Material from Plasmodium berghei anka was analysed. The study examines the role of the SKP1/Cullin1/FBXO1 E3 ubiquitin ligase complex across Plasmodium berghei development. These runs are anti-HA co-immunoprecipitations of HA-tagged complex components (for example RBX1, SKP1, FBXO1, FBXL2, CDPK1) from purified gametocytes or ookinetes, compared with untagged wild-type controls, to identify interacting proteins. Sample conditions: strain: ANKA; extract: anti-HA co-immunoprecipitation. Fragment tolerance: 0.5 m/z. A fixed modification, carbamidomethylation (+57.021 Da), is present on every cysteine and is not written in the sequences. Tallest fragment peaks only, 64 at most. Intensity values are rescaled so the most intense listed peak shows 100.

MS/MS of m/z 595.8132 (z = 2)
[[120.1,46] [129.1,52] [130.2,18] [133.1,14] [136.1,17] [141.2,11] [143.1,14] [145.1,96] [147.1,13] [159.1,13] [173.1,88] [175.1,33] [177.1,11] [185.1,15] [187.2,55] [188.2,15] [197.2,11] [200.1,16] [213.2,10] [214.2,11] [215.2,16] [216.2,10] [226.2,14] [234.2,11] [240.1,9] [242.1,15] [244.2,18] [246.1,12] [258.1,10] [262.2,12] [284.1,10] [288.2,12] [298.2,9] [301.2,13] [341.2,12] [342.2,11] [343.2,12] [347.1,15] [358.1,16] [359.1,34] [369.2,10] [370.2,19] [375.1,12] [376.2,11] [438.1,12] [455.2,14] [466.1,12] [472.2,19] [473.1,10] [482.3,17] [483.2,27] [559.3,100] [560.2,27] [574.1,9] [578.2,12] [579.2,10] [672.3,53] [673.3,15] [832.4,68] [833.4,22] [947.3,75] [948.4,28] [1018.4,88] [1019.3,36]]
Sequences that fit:
- TAADCISLAIR	high
Molecular formula: C49H87N15O17S | Share of listed intensity explained: 56% | Cleavages seen: 8 of 10 | Order taken from the database: T1-A2, L8-A9
Peak labels: [(145.1, "a2"), (173.1, "b2"), (175.1, "y1"), (226.2, "b3-H2O"), (244.2, "b3"), (288.2, "y2"), (341.2, "b4-H2O or y3-H2O"), (359.1, "y3 or b4"), (455.2, "y4-NH3"), (472.2, "y4"), (559.3, "y5"), (560.2, "y5 13C"), (672.3, "y6"), (673.3, "y6 13C"), (832.4, "y7"), (833.4, "y7 13C"), (947.3, "y8"), (948.4, "y8 13C"), (1018.4, "y9"), (1019.3, "y9 13C")]